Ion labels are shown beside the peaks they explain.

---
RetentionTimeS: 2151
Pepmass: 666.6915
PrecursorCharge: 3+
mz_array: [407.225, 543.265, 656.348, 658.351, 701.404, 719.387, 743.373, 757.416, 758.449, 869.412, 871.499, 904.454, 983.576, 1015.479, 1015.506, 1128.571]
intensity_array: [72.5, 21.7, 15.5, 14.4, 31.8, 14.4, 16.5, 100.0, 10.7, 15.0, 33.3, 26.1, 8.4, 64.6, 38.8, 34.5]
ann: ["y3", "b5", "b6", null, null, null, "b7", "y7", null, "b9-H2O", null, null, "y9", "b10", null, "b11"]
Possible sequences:
1. RGPTMLSSGQLIGPPVPYK - fairly high
Theoretical neutral mass: 1997.0768 Da; Matched intensity: 67%; Bonds covered: 7 of 18; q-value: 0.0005; Observed mass: 1997.053 Da

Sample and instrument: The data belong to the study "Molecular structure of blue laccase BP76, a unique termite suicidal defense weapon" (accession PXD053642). Taxonomy: Neocapritermes taracua. Experimental condition: material: purified blue laccase BP76 protein; extract: LysC and trypsin digest. Digestion enzyme: trypsin. The measurements were made on timsTOF SCP.